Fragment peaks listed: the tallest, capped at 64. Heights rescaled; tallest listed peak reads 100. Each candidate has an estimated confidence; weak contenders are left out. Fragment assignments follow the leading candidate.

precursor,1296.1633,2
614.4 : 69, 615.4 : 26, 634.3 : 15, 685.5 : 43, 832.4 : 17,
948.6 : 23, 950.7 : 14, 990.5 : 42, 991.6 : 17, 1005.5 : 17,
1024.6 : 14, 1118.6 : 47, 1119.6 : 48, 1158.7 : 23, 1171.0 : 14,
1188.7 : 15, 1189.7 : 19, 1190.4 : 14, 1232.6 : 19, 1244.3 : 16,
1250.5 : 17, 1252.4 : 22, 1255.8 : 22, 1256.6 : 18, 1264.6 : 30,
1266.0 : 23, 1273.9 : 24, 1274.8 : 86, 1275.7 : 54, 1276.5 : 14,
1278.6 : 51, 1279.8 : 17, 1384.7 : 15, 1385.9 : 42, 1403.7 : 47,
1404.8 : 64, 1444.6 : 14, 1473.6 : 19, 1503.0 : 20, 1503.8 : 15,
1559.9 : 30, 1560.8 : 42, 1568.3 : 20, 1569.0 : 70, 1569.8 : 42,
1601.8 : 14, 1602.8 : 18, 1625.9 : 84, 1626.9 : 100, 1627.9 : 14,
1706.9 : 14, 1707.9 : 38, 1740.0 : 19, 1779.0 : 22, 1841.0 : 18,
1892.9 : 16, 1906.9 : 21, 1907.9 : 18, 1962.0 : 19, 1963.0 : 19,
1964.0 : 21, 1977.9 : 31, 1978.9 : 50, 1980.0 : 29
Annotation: 614.4: y6 | 685.5: y7 +A | 832.4: y8 +F | 990.5: y10 +GT | 1118.6: y11 +Q | 1274.8: y13 +GV | 1403.7: y14 +E | 1559.9: y16 +GV | 1706.9: y17 +F | 1963.0: y20 +ANA | 1188.7: b12 | 1473.6: b15 +EGV | 1601.8: b16 +Q | 1906.9: b19 +GTF | 1977.9: b20 +A | 615.4: y6 iso1 | 991.6: y10 iso1 | 1275.7: y13 iso1 | 1907.9: b19 iso1 | 1964.0: y20 iso1
Rank 1: AEDSLIANAFGVEGVQGTFAPGVVSR
ID confidence: 0.90
Modified residues: none | Elemental formula: C114H179N31O38 | Monoisotopic mass: 2590.3027 Da | Error: +3.6 ppm | Intensity explained: 34% | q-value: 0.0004 | Source protein: inorganic diphosphatase (ppaC, Q18D73) | Species: Clostridioides difficile | Precursor neutral mass: 2590.312 Da

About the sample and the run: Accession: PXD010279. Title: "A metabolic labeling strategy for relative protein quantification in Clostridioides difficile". Sample organism: Clostridioides difficile 630. Cytosolic protein from sonicated cells, 14N sample mixed 1:1 with 15N heavy standard, SDS-PAGE with 10 gel slices, in-gel trypsin digestion, iRT peptides; nanoLC C18 80 min gradient, LTQ Orbitrap Velos Pro, top-20 DDA. Sample conditions: strain: 630Δerm; material: cells; extract: cytosolic protein fraction; medium: brain heart infusion (BHI) complex medium; time: early stationary phase; internal standard: 15N-labelled cells grown on 15N-CDCM. Digestion protease: trypsin. Mass spectrometer: LTQ Orbitrap Velos. Fragmentation method: CID. Fragment m/z values are accurate only to about 0.5.